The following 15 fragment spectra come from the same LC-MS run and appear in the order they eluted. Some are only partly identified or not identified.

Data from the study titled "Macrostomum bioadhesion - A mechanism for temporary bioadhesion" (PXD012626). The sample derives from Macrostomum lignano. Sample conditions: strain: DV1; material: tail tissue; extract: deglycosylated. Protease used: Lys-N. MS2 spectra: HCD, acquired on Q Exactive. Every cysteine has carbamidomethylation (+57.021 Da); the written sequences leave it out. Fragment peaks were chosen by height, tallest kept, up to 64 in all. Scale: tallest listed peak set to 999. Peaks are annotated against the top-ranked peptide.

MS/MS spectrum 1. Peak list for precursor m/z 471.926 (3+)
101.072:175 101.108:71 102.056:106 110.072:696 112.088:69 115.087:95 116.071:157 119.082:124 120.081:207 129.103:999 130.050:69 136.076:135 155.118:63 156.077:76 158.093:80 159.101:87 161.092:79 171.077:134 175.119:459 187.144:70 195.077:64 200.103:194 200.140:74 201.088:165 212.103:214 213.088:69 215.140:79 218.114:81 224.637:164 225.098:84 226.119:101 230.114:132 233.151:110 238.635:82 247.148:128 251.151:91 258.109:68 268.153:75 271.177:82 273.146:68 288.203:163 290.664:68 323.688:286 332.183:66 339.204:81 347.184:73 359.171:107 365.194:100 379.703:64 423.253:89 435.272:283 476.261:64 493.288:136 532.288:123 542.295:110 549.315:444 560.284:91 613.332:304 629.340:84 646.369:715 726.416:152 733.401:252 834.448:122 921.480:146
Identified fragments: y5 646.369 | H immonium 110.072 | y1 175.119 | y4 549.315 | y5++ 323.688 | y3 435.272 | y6 733.401 | internal-PN 212.103 | F immonium 120.081 | y2 288.203 | y8 921.480 | b4 493.288 | b4++ 247.148 | y4-NH3 532.288 | y7 834.448 | internal-PNF 359.171 | b2-NH3 226.119 | internal-NLH 365.194 | internal-LH 251.151 | internal-HS 225.098 | y5-NH3 629.340 | y2-NH3 271.177 | b4-NH3++ 238.635 | b3-NH3 339.204 | y1-NH3 158.093 | a1 101.108 | R-NH3 immonium 112.088 | b5++ 290.664 | b6-H2O++ 332.183 | b4-NH3 476.261
Candidate sequences:
- KNLHSTSPNFIR (confident)
Cleavages seen: 8 of 11
Neutral mass: 1412.756 Da

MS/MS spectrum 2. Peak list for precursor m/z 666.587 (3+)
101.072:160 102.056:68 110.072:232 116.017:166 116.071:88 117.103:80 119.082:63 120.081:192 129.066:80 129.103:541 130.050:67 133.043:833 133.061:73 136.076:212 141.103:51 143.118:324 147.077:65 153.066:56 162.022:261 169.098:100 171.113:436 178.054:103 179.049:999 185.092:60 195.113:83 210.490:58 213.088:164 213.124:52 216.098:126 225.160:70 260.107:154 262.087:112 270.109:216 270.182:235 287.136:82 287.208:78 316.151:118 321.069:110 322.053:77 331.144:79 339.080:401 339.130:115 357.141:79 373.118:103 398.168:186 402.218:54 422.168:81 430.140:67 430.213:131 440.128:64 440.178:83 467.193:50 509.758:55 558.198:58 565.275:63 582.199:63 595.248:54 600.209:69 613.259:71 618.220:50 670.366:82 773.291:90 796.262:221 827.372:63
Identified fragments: y1 179.049 | C(cam) immonium 133.043 | b2 171.113 | y2 339.080 | a2 143.118 | b3 270.182 | y7 796.262 | internal-PDG 270.109 | internal-PDGQ 398.168 | Q immonium 101.072 | b4 430.213 | y2-H2O 321.069 | internal-CPD 373.118 | internal-PDGS 357.141 | internal-PDGQSQ 613.259 | internal-CPDG 430.140 | y3 440.128 | b8 827.372 | a4 402.218 | internal-PDGSTC 618.220
Candidate sequences:
- AVVCPDGQSQCPDGSTCC (probable)
Cleavages seen: 8 of 17
Neutral mass: 1996.739 Da

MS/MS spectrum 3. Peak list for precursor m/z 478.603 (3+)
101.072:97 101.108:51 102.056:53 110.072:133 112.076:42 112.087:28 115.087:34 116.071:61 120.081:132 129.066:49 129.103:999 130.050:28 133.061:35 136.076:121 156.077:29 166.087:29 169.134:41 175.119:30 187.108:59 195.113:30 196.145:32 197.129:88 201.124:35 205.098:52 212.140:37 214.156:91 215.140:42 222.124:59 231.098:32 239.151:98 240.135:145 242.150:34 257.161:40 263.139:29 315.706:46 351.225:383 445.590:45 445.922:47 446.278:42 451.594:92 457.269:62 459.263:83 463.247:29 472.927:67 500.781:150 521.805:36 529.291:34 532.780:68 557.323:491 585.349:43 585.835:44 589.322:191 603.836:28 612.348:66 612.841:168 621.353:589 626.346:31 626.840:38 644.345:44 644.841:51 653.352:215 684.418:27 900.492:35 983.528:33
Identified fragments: y11-CH4SO++ 621.353 | y10-CH4SO++ 557.323 | y6++ 351.225 | y11++ 653.352 | y10++ 589.322 | y9-CH4SO++ 500.781 | b2-NH3 240.135 | b2-H2O 239.151 | Q immonium 101.072 | y8++ 459.263 | y9++ 532.780 | prec-NH3+++ 472.927 | prec-CH4SO+++ 457.269 | E immonium 102.056 | y11-NH3++ 644.841 | a1 101.108 | y11-H2O++ 644.345 | y5-NH3 585.349 | b2 257.161 | y8-NH3 900.492 | R-NH3 immonium 112.087 | y6-NH3 684.418
Candidate sequences:
- KQIM[+15.9949]SEVRSRIA (confident)
Cleavages seen: 5 of 11
Taxon: Macrostomum lignano
Neutral mass: 1432.787 Da

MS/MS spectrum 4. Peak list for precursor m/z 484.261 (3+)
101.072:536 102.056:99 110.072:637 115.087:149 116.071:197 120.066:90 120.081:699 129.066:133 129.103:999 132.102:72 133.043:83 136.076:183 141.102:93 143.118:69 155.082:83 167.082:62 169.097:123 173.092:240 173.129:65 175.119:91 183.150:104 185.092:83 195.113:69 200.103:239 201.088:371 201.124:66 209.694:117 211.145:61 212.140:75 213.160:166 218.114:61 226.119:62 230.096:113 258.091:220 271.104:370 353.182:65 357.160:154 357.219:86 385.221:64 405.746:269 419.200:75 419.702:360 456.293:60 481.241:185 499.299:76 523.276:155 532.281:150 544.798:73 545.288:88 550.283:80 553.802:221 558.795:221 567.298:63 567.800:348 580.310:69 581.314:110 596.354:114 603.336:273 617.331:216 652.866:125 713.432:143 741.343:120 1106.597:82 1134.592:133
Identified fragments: F immonium 120.081 | Q immonium 101.072 | y2-NH3 201.088 | b10++ 567.800 | b3++ 173.092 | y2-H2O 200.103 | b10-H2O++ 558.795 | y10++ 553.802 | b11++ 617.331 | b9-H2O++ 523.276 | b9++ 532.281 | b10 1134.592 | b5-H2O 596.354 | y10-NH3++ 545.288 | y10 1106.597 | b2-H2O 212.140 | y10-H2O++ 544.798 | internal-DLR 385.221 | y2 218.114
Candidate sequences:
- KTDLRFQSSAVQA (probable)
Cleavages seen: 4 of 12
Neutral mass: 1449.761 Da

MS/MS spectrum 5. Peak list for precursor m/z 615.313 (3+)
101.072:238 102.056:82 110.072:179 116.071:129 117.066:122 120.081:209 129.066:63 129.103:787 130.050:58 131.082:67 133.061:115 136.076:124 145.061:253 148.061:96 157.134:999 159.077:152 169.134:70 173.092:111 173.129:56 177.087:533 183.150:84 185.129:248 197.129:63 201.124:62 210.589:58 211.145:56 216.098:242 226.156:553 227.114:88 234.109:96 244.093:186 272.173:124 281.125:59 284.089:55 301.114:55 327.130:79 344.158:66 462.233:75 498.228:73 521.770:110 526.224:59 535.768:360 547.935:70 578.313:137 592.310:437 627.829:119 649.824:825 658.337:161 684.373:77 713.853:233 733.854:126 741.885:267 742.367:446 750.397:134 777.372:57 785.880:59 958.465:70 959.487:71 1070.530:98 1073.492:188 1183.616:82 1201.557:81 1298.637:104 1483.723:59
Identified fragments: a2 157.134 | y2 177.087 | b13++ 741.885 | b2 185.129 | y3-H2O 216.098 | Q immonium 101.072 | F immonium 120.081 | y2-H2O 159.077 | b11++ 627.829 | y3 234.109 | E immonium 102.056 | b12++ 684.373 | y4-H2O 344.158 | b4-NH3++ 197.129 | internal-DQG 301.114
Candidate sequences:
- AIPKGPEREEFIDQGSA (probable)
Cleavages seen: 6 of 16
Neutral mass: 1842.917 Da

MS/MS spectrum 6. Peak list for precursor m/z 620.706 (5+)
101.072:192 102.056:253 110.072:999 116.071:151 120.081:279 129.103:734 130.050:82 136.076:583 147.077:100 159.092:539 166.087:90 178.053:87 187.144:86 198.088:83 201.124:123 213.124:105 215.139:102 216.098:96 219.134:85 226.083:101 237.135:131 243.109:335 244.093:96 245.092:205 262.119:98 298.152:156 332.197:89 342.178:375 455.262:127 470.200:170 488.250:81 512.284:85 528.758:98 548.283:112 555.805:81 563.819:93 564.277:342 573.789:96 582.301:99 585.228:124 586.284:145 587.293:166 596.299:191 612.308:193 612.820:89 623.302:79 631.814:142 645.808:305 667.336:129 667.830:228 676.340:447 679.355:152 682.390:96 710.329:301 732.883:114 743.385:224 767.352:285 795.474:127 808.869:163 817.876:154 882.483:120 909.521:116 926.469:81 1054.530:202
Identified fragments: H immonium 110.072 | Y immonium 136.076 | y13++ 676.340 | b10++ 564.277 | b11++ 645.808 | b12++ 710.329 | b13++ 767.352 | E immonium 102.056 | y13-NH3++ 667.830 | y12++ 612.308 | Q immonium 101.072 | y5 470.200 | b14-H2O++ 808.869 | y3 298.152 | b14++ 817.876 | b5 586.284 | y13-H2O++ 667.336 | y6 585.228 | y14++ 732.883 | y11++ 548.283 | internal-TL 215.139 | internal-NE-H2O 226.083 | b9++ 528.758 | internal-NT 216.098 | internal-NE 244.093 | internal-TL-CO 187.144 | y4-H2O++ 198.088
Candidate sequences:
- KNEVDARNEAYENTLQQGRALLDGDHAA picked at isotope +1 (probable)
Cleavages seen: 13 of 27
Neutral mass: 3098.494 Da (M+1 peak)

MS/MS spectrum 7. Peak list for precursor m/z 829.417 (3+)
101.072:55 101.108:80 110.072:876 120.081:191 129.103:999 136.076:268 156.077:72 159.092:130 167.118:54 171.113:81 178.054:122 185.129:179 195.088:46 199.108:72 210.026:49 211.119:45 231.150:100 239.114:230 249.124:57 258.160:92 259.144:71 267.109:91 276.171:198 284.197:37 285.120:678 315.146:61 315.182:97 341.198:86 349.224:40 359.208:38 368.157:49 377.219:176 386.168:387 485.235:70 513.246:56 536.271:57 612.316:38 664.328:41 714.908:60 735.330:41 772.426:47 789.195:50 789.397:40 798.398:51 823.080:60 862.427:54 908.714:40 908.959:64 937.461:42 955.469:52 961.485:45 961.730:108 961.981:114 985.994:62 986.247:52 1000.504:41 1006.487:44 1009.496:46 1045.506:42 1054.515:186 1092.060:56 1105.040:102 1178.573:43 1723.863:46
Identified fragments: H immonium 110.072 | y2 285.120 | y3 386.168 | Y immonium 136.076 | internal-TH 239.114 | b2 276.171 | F immonium 120.081 | y18++ 1054.515 | b3 377.219 | W immonium 159.092 | y19++ 1105.040 | b2-H2O 258.160 | y2-H2O 267.109 | internal-TP-CO 171.113 | a1 101.108 | internal-TP 199.108 | b2-NH3 259.144 | y4 485.235 | internal-WQ 315.146 | prec-NH3+++ 823.080 | internal-FT 249.124 | b19-NH3++ 1092.060 | internal-PTWQ 513.246 | Q immonium 101.072 | y15++ 862.427 | y16++ 955.469 | y14++ 798.398 | y3-H2O 368.157 | internal-TH-CO 211.119 | y20++ 1178.573 | y18-H2O++ 1045.506 | b17++ 1000.504 | y6 735.330 | a3 349.224 | y14-H2O++ 789.397 | b3-H2O 359.208 | internal-PTWQV 612.316
Candidate sequences:
- KFTPTWQVTVGRNYASYVTHE picked at isotope +2 (confident)
Cleavages seen: 10 of 20
Neutral mass: 2485.229 Da (M+2 peak)

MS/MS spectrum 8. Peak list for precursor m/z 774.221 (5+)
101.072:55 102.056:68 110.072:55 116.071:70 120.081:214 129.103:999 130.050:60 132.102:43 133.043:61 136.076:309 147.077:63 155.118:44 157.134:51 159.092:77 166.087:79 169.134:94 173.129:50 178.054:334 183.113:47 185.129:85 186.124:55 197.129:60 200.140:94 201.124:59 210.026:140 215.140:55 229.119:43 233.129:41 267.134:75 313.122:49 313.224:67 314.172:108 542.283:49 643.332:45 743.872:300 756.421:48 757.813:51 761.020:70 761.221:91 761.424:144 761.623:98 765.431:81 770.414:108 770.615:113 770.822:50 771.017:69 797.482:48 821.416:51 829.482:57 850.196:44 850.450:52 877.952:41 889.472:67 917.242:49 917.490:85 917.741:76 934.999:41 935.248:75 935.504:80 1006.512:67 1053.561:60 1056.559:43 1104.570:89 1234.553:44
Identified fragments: F immonium 120.081 | prec-CH4SO^5 13C2 761.424 | prec-NH3^5 13C 770.615 | prec-NH3^5 770.414 | prec-CH4SO^5 13C3 761.623 | b2 200.140 | prec-CH4SO^5 13C 761.221 | y20++ 1104.570 | b16++ 765.431 | y1 166.087 | W immonium 159.092 | y2 267.134 | prec-CH4SO^5 761.020 | prec-NH3^5 13C3 771.017 | E immonium 102.056 | y18++ 1006.512 | b3 313.224 | b17++ 829.482 | Q immonium 101.072 | y15++ 821.416 | prec-NH3^5 13C2 770.822 | b16-H2O++ 756.421 | b2-NH3 183.113 | y16++ 877.952
Candidate sequences:
- KALGVGLVM[+15.9949]RTAGSTAKPVQEISEAGGRWTIKTTSTF picked at isotope +2 (probable)
Cleavages seen: 9 of 36
Neutral mass: 3866.069 Da (M+2 peak)

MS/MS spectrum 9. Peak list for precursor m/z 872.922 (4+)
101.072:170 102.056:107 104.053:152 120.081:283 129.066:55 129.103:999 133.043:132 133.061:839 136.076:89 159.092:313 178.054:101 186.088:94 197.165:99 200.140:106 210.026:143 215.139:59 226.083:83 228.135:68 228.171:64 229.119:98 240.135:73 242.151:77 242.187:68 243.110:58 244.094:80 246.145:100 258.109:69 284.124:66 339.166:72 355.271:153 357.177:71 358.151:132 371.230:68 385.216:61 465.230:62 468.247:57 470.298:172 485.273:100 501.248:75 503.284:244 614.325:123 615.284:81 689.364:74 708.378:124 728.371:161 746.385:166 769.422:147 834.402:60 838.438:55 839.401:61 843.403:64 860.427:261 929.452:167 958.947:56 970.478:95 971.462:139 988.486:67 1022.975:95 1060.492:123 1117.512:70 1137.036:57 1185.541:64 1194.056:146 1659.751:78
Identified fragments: y1 133.061 | W immonium 159.092 | y7 860.427 | y4 503.284 | b4 470.298 | Q immonium 101.072 | b8 929.452 | y6 746.385 | y6-H2O 728.371 | b3 355.271 | M immonium 104.053 | b7 769.422 | b21++ 1194.056 | y8-NH3 971.462 | C(cam) immonium 133.043 | internal-NGW 358.151 | b9 1060.492 | E immonium 102.056 | y4-H2O 485.273 | y2 246.145 | y2-NH3 229.119 | b18++ 1022.975 | y8-H2O 970.478 | internal-GQ 186.088 | internal-EN-H2O 226.083 | internal-EN 244.094 | b15 1659.751 | internal-LQ 242.151 | internal-GWKE 501.248 | y5 689.364 | y3-H2O 357.177 | b10 1117.512 | internal-QE 258.109 | internal-KEL 371.230 | b2 242.187 | y2-H2O 228.135 | y8 988.486 | b21-NH3++ 1185.541 | internal-VK 228.171 | y7-NH3 843.403 | b8++ 465.230 | b7++ 385.216 | internal-QN 243.110 | b20++ 1137.036 | b17++ 958.947
Candidate sequences:
- KLIDNGQCMGQEDAVKEQVENLQNGWKELN picked at isotope +1 (confident)
Cleavages seen: 19 of 29
Neutral mass: 3487.659 Da (M+1 peak)

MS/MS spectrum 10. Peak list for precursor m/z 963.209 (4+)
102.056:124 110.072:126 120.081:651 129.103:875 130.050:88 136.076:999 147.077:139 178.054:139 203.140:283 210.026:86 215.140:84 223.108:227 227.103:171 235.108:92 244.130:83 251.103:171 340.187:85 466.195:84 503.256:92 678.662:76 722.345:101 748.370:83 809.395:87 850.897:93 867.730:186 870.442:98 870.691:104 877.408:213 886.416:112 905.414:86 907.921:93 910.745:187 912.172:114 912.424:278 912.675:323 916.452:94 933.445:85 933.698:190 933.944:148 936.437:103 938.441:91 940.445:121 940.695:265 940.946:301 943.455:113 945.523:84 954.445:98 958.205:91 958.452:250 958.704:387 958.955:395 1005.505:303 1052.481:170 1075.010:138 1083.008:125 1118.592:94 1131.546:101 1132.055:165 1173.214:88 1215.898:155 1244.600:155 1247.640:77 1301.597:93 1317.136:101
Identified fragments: Y immonium 136.076 | F immonium 120.081 | prec-NH3++++ 13C2 958.955 | prec-NH3++++ 13C 958.704 | y8 1005.505 | y2 203.140 | prec-NH3++++ 958.452 | y7 877.408 | b24+++ 910.745 | b23+++ 867.730 | b9 1052.481 | y19++ 13C 1132.055 | b31+++ 1215.898 | y18++ 1075.010 | H immonium 110.072 | b19++ 1083.008 | E immonium 102.056 | y19++ 1131.546 | y23++ 1317.136 | b19+++ 722.345 | y9 1118.592 | b16++ 907.921 | internal-YA 235.108 | y8++ 503.256 | prec-H2O++++ 958.205 | b8 938.441 | b7 809.395 | y6 748.370 | y10 1247.640 | y17+++ 678.662
Candidate sequences:
- KGTFNNFENYGNSLLDRGHYASDEIKERMEELA picked at isotope +2 (probable)
Cleavages seen: 14 of 32
Neutral mass: 3848.807 Da (M+2 peak)

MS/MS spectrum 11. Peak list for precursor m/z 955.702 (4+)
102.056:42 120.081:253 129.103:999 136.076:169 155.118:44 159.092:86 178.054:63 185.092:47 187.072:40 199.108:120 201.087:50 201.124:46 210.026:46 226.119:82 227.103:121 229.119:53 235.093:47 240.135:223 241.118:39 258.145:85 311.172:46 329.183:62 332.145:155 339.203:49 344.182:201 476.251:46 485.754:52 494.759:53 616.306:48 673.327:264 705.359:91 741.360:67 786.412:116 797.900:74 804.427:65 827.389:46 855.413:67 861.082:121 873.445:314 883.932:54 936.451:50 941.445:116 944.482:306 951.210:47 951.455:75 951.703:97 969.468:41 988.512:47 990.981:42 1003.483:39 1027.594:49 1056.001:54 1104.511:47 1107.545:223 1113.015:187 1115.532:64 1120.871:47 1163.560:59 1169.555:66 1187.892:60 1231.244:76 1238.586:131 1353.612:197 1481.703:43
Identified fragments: y8 873.445 | y9 944.482 | y6 673.327 | F immonium 120.081 | b2-H2O 240.135 | y10 1107.545 | y12 1353.612 | b19++ 1113.015 | Y immonium 136.076 | y3 332.145 | y11 1238.586 | b22+++ 861.082 | internal-PT 199.108 | y7 786.412 | b16++ 941.445 | prec-NH3++++ 13C2 951.703 | b2 258.145 | internal-QP 226.119 | prec-NH3++++ 13C 951.455 | y14++ 797.900 | y13++ 741.360 | y15++ 855.413 | b20++ 1169.555 | b3 329.183 | y31+++ 1187.892 | b15++ 883.932 | internal-ID 229.119 | b8 936.451 | internal-EA 201.087 | y5 616.306 | b19-NH3++ 1104.511 | y2 235.093 | prec-NH3++++ 951.210 | b3-H2O 311.172 | internal-SL 201.124 | b14++ 827.389 | b4 476.251 | y13 1481.703 | b17++ 990.981 | E immonium 102.056 | y17++ 969.468 | b2-NH3 241.118
Candidate sequences:
- KEAFTMIDQNRDGFIDVEDLKDMYASLGRQPTD picked at isotope +1 (probable)
Cleavages seen: 21 of 32
Neutral mass: 3818.779 Da (M+1 peak)

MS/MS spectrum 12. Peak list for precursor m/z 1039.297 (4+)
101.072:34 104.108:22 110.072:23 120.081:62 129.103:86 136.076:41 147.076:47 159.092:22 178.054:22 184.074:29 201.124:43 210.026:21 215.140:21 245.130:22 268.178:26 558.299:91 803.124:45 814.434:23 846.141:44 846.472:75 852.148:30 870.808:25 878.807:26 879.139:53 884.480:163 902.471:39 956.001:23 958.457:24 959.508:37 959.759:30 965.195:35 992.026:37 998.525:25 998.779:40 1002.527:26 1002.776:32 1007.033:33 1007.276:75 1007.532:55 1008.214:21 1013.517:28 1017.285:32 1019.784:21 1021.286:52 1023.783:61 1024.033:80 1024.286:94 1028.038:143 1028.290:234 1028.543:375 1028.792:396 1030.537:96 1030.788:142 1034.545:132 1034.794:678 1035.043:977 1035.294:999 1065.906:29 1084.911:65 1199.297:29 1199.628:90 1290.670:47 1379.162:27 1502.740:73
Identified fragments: prec-NH3++++ 13C2 1035.294 | prec-NH3++++ 13C 1035.043 | prec-NH3++++ 1034.794 | b23+++ 884.480 | prec-H2O++++ 1034.545 | b5 558.299 | y31+++ 13C 1199.628 | b22+++ 13C 846.472 | y13 1502.740 | y1 147.076 | b21+++ 803.124 | b22+++ 846.141 | y8 902.471 | b25+++ 965.195 | Q immonium 101.072 | y27+++ 1065.906 | y31+++ 1199.297 | b2-NH3 268.178 | b9 958.457
Candidate sequences:
- KRASDAEAEVQALTRRIRLIEEDLEQTEGRLQEATQ picked at isotope +1 (possible)
Neutral mass: 4153.159 Da (M+1 peak)

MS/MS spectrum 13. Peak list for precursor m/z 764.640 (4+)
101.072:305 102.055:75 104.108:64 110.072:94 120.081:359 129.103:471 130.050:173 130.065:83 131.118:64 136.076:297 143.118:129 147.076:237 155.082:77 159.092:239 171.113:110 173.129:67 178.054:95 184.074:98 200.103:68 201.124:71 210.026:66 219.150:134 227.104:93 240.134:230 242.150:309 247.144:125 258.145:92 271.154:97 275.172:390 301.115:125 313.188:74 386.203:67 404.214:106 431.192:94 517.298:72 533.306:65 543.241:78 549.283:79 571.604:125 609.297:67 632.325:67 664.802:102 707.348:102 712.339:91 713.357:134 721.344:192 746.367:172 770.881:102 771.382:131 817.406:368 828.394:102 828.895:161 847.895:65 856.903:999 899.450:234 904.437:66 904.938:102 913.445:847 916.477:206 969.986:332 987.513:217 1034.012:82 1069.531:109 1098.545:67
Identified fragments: b15++ 856.903 | b16++ 913.445 | y2 275.172 | y7 817.406 | b17++ 969.986 | internal-LQ 242.150 | Q immonium 101.072 | y1 147.076 | y8-NH3 899.450 | b2-NH3 240.134 | y9 987.513 | y8 916.477 | b12++ 721.344 | y1-NH3 130.050 | y6 746.367 | b14++ 13C 828.895 | b19+++ 713.357 | y21+++ 771.382 | internal-GI-CO 143.118 | b15+++ 571.604 | internal-AND 301.115 | internal-GI 171.113 | b19++ 1069.531 | y3 404.214 | b14++ 828.394 | b13++ 770.881 | b11++ 664.802 | b16-NH3++ 904.938 | H immonium 110.072 | y2-NH3 258.145 | b12-H2O++ 712.339 | b18++ 1034.012 | y10-H2O++ 549.283 | E immonium 102.055 | internal-LQA 313.188 | y4 517.298 | internal-SI 201.124 | internal-QA 200.103 | b16+++ 609.297 | y5 632.325 | y10-NH3 1098.545 | internal-SI-CO 173.129 | y3-H2O 386.203 | b16-H2O++ 904.437 | b15-H2O++ 847.895
Candidate sequences:
- KQRQNSAHMCSIVDGILQAVANDLEKQ picked at isotope +2 (confident)
Cleavages seen: 17 of 26
Neutral mass: 3054.531 Da (M+2 peak)

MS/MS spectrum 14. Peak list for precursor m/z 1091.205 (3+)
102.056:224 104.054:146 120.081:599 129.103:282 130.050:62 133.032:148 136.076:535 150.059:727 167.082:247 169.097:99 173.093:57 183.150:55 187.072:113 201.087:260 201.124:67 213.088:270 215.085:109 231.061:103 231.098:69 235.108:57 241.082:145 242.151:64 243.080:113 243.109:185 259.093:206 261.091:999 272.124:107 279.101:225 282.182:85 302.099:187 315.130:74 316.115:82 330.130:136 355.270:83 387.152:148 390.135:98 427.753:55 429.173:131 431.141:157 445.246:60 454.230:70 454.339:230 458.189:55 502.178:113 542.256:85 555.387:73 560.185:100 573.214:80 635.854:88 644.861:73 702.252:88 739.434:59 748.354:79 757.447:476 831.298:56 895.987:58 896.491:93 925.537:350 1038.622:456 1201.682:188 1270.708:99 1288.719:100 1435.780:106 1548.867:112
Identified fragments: y2-H2O 261.091 | y1 150.059 | F immonium 120.081 | Y immonium 136.076 | b7 757.447 | b10 1038.622 | b9 925.537 | internal-DP 213.088 | internal-AE 201.087 | b4 454.339 | y2 279.101 | E immonium 102.056 | internal-EE 259.093 | b11 1201.682 | internal-DDA 302.099 | internal-NQ 243.109 | internal-DDAE 431.141 | internal-DGVD 387.152 | M immonium 104.054 | internal-EE-H2O 241.082 | internal-VDD 330.130 | internal-NQGE 429.173 | internal-GE 187.072 | b14 1548.867 | internal-DGV 272.124 | b13 1435.780 | internal-DD 231.061 | b12 1288.719 | internal-PA 169.097 | b12-H2O 1270.708 | y3-H2O 390.135 | b16++ 13C 896.491 | b12-H2O++ 635.854 | internal-PAL 282.182 | b3 355.270 | internal-DAE 316.115 | internal-QGE 315.130 | b12++ 644.861 | b5 555.387 | internal-EE-CO 231.098 | internal-VT 201.124 | internal-PALY 445.246 | b7-H2O 739.434 | b16++ 895.987 | internal-AE-CO 173.093 | internal-SF 235.108 | b8++ 427.753
Candidate sequences:
- KLLVTSDPALYSFINQGELSIDGVDDAEEM picked at isotope +2 (probable)
Cleavages seen: 14 of 29
Neutral mass: 3270.593 Da (M+2 peak)

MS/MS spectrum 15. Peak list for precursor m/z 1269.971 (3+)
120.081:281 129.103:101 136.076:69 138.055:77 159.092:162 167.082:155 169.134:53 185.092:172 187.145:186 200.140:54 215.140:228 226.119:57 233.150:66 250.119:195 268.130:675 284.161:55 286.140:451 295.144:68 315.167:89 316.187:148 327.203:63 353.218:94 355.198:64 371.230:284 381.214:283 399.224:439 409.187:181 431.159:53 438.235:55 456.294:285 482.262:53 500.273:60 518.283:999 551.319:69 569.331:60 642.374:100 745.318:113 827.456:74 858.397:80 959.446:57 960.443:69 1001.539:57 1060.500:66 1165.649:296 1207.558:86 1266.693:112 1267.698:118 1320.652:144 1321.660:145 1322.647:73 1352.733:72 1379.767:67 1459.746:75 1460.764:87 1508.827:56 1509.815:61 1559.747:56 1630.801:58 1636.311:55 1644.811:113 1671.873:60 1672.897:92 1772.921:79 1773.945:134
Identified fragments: y5 518.283 | internal-PST-H2O 268.130 | internal-PST 286.140 | internal-N[+0.9840]LLG 399.224 | F immonium 120.081 | y2-H2O 215.140 | W immonium 159.092 | y3-H2O 316.187 | b12 13C 1321.660 | b12 1320.652 | y16 1773.945 | b7 745.318 | b29++ 1644.811 | b3 315.167 | b11 1207.558 | b8 858.397 | b9 13C 960.443 | b10 1060.500 | y2 233.150 | internal-GLPS 355.198 | y5-H2O 500.273 | b2-H2O 226.119 | b9 959.446 | b27++ 1559.747 | internal-PMSD 431.159
Candidate sequences:
- KDAPMSDLTTFISWNNNPSLIDCRN[+0.9840]LLGLPSTIT picked at isotope +2 (possible)
- KDAPMSDLTTFISWNN[+0.9840]NPSLIDCRNLLGLPSTIT picked at isotope +2 (unlikely)
- KDAPMSDLTTFISWN[+0.9840]NNPSLIDCRNLLGLPSTIT picked at isotope +2 (unlikely)
- KDAPMSDLTTFISWNNN[+0.9840]PSLIDCRNLLGLPSTIT picked at isotope +2 (unlikely)
Neutral mass: 3806.891 Da (M+2 peak)